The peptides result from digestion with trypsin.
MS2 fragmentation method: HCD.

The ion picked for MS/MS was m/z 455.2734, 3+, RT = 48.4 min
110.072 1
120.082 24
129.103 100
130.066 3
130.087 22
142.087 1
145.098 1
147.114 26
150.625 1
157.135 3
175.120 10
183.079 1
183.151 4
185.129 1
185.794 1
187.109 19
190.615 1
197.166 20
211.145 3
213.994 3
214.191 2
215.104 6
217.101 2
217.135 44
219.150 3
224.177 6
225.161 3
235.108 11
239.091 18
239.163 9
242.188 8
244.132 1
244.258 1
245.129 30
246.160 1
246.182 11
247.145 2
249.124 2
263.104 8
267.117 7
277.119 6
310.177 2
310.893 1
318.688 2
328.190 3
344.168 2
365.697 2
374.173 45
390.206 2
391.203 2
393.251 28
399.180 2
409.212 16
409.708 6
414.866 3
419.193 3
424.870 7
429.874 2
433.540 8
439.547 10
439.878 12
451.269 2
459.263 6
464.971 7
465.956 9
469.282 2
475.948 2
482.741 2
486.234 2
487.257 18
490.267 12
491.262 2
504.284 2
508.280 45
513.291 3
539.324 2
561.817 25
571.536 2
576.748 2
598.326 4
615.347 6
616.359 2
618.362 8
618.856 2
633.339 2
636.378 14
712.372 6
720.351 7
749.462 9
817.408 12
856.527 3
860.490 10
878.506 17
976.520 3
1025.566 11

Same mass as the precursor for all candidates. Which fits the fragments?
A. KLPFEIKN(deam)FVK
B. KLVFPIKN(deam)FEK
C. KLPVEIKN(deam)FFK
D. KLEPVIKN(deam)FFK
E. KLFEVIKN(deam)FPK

A, which is KLPFEIKN(deam)FVK. Compare the matched b and y ions: 15 for A, 4 for B, 6 for C, 4 for D and 4 for E.

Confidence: 99%
Assignments: 147.114: y1, 246.182: y2, 393.251: y3, 508.280: y4, 636.378: y5, 318.688: y5++, 749.462: y6, 878.506: y7, 1025.566: y8, 513.291: y8++, 561.817: y9++, 618.362: y10++, 242.188: b2, 615.347: b5, 856.527: b7, 129.103: y1-H2O, 130.087: y1-NH3, 490.267: y4-H2O, 310.177: y5-NH3++, 860.490: y7-H2O, 504.284: y8-H2O++, 224.177: b2-H2O, 225.161: b2-NH3, 469.282: b4-NH3, 598.326: b5-NH3, 214.191: a2, 374.173: int. PFE, 390.206: int. FEI, 391.203: int. KN(deam)F, 487.257: int. LPFE, 120.082: immonium F